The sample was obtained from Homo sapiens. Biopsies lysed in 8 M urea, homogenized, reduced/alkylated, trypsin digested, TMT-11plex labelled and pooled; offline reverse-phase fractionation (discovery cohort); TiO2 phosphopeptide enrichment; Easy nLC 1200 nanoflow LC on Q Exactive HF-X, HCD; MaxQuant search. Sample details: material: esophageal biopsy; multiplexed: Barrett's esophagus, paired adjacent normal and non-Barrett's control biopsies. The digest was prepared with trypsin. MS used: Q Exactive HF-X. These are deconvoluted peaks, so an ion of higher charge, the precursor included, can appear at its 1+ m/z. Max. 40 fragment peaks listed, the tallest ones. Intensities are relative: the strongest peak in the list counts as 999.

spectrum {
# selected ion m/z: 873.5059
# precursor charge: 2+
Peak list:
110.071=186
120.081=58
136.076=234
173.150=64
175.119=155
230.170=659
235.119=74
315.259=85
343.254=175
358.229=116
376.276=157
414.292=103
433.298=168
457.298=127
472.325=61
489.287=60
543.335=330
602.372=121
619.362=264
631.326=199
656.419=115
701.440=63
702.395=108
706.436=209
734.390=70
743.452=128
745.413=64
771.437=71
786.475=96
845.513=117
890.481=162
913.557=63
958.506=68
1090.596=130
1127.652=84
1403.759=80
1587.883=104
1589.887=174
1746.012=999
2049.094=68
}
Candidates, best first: {"(tmt)-LAEISLGVDGEGK(tmt)": "firm, 99%"}
Theoretical neutral mass: 1744.9977 Da | Precursor error: -0.2 ppm | Intensity explained: 59% | Bonds covered: 11 of 12 | Protein's organism: Homo sapiens | Measured neutral mass: 1744.997 Da | Stretches of unproven order: G10-E11
Peaks accounted for: 230.170 cleaved tag; 315.259 a1; 343.254 b1; 376.276 y1; 414.292 b2; 433.298 y2; 543.335 b3; 619.362 y4; 656.419 b4; 734.390 y5; 743.452 b5; 890.481 y7; 913.557 b7; 1090.596 y9; 1127.652 b9; 1403.759 y12; 1746.012 precursor